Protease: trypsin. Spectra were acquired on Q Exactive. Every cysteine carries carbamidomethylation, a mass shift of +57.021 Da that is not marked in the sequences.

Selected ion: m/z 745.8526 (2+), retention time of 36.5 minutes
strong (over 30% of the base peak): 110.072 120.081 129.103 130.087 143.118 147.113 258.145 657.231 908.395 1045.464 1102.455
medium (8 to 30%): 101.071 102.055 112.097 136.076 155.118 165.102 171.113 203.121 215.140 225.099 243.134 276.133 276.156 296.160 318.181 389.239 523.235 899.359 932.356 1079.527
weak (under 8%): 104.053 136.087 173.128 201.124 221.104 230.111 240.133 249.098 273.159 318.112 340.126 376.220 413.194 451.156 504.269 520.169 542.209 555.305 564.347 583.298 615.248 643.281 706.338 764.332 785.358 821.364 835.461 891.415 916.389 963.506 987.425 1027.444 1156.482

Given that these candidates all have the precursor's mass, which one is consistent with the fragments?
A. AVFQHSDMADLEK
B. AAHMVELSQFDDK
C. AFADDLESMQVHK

Answer: A
Totals of matched b and y ions: 16 for A, 1 for B and 1 for C.

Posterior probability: 99%
Identified fragments: 147.113 = y1+ | 276.156 = y2+ | 389.239 = y3+ | 504.269 = y4+ | 706.338 = y6+ | 821.364 = y7+ | 908.395 = y8+ | 1045.464 = y9+ | 523.235 = y9++ | 171.113 = b2+ | 318.181 = b3+ | 583.298 = b5+ | 785.358 = b7+ | 916.389 = b8+ | 987.425 = b9+ | 1102.455 = b10+ | 129.103 = y1-H2O+ | 130.087 = y1-NH3+ | 258.145 = y2-H2O+ | 1027.444 = y9-H2O+ | 1156.482 = y10-NH3+ | 899.359 = b8-NH3+ | 143.118 = a2+ | 555.305 = a5+ | 215.140 = internal-LE-CO | 225.099 = internal-HS | 243.134 = internal-LE | 276.133 = internal-FQ | 318.112 = internal-DMA | 340.126 = internal-HSD | 413.194 = internal-FQH | 101.071 = imm Q | 102.055 = imm E | 104.053 = imm M | 110.072 = imm H | 120.081 = imm F